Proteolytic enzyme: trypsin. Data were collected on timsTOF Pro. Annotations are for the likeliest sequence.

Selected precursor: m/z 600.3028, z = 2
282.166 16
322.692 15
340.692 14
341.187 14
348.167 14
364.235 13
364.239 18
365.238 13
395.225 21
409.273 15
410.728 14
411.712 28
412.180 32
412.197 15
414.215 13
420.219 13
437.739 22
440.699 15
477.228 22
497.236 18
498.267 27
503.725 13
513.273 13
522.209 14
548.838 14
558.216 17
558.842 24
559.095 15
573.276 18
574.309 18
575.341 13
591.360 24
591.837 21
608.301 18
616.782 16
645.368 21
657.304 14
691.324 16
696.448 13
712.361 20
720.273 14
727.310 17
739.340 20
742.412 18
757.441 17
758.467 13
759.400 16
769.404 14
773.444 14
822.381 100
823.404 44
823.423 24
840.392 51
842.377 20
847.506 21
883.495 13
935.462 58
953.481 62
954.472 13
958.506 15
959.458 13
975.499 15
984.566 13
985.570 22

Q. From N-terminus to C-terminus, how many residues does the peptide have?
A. It has 10 residues.

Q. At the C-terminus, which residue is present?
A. E, that is, glutamate.

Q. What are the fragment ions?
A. 364.24 is b3 +HLI, 608.30 is b5 +DE, 739.34 is b6 +M, 840.39 is b7 +T, 953.48 is b8 +I, 822.38 is b7-H2O, 935.46 is b8-H2O

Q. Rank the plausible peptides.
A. HLIDEMTIVE
Probability correct: 0.95

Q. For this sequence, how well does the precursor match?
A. The theoretical value, m/z 600.3025, yields a relative error of +0.6 ppm.